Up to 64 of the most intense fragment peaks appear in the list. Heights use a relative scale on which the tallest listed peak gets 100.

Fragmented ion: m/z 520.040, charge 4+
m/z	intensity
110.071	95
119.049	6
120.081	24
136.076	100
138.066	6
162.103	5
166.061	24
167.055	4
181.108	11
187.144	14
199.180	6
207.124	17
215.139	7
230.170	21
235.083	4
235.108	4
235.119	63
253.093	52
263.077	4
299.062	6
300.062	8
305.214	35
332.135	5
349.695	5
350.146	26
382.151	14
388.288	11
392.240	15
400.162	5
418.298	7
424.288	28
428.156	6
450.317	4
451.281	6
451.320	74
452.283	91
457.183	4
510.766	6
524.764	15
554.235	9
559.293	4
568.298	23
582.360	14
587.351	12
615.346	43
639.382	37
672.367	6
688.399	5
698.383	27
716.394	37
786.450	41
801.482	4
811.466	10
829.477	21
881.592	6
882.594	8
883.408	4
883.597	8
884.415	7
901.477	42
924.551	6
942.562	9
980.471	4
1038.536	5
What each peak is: {"y1": 451.32, "y2": 582.36, "y3": 639.38, "y4": 786.45, "y5": 901.48, "y6": 1038.54, "y7²⁺": 568.30, "b1": 452.28, "b2": 615.35, "b3": 716.39, "b4": 829.48, "b5": 942.56, "y6-H2O²⁺": 510.77, "y7-H2O²⁺": 559.29, "b3-H2O": 698.38, "b4-H2O": 811.47, "b5-H2O": 924.55, "a1": 424.29, "a2": 587.35, "a3": 688.40, "a4": 801.48, "internal TL-CO": 187.14, "internal PH-CO": 207.12, "internal TL": 215.14, "internal PH": 235.12, "internal HD": 253.09, "internal PHD": 350.15, "internal HDF": 400.16, "internal HDFG": 457.18, "internal PHDFG": 554.24, "immonium H": 110.07, "immonium F": 120.08, "immonium Y": 136.08, "intact tag": 305.21}
Peptide matches:
#1 (tmtpro)-FYTLIPHDFGMK(tmtpro): high, 99%
Elemental formula: C87[13C]14H151N17[15N]4O23S
Calculated monoisotopic mass: 2076.1363 Da
Bonds covered: 11 of 11
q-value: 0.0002
Observed mass: 2076.131 Da

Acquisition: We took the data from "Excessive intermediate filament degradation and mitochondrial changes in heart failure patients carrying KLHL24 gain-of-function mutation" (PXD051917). Species: Homo sapiens. Digestion was done with trypsin. Note that the data were acquired on Orbitrap Exploris 480 with HCD fragmentation.